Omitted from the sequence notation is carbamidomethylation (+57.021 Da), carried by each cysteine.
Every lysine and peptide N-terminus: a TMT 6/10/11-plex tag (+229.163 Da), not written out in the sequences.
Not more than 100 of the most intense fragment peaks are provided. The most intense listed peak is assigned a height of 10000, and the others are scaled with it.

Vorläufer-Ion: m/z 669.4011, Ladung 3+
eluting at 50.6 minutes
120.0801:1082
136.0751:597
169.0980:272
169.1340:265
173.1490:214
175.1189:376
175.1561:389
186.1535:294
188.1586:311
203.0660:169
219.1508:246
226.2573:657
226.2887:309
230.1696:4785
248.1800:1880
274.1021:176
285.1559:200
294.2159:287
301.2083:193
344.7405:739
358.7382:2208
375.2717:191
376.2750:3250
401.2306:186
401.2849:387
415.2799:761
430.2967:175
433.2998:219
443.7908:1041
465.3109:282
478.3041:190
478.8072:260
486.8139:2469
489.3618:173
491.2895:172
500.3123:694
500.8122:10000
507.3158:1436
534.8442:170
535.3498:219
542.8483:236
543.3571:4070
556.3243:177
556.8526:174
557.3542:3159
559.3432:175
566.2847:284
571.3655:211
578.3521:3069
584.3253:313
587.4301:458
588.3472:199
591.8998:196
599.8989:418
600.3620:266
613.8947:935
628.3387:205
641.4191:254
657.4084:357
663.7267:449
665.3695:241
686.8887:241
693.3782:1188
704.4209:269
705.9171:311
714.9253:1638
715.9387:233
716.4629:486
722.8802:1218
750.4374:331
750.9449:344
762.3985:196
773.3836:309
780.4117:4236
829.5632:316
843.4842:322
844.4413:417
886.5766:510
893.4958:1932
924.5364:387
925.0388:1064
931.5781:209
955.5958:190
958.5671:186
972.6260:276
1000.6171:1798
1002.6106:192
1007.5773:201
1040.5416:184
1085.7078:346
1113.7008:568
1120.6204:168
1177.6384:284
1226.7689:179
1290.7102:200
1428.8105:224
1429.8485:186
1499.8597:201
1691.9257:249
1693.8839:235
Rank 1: KEIGNIISDAMK (confidence 99%)
Elemental formula: C80[13C]12H159N18[15N]3O25S
Precursor mass error: -1.8 ppm
Intensity explained: 62%
Cleavages seen: 11 of 11
Protein match: 60 kDa heat shock protein, mitochondrial (HSPD1, P10809)
Precursor neutral mass: 2005.181 Da
Specificity: one end was not made by the enzyme
Peak labels: internal SD at 203.07, whole tag at 230.17, internal SDA at 274.10, internal IGN at 285.16, b1++ at 294.22, b2++ at 358.74, y1+ at 376.28, b3++ at 415.28, b4++ at 443.79, b5++ at 500.81, y2+ at 507.32, b6++ at 557.35, y3+ at 578.35, b1+ at 587.43, b7++ at 613.89, b8++ at 657.41, parent-NH3+++ at 663.73, y4+ at 693.38, b9-H2O++ at 705.92, b9++ at 714.93, b2+ at 716.46, b10++ at 750.44, b10++ 13C at 750.94, y5-H2O+ at 762.40, y5+ at 780.41, b4+ at 886.58, y6+ at 893.50, a5+ at 972.63, b5+ at 1000.62, a6+ at 1085.71, b6+ at 1113.70, y8+ at 1120.62, y9+ at 1177.64

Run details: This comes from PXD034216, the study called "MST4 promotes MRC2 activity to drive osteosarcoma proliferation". The biological source of the sample is Homo sapiens. Sample conditions: strain: SaOS-2; material: osteosarcoma cells; tmt mix: MST4 overexpression and empty vector control, three replicates each. Digestion protease: trypsin. Acquired on Orbitrap Fusion with HCD.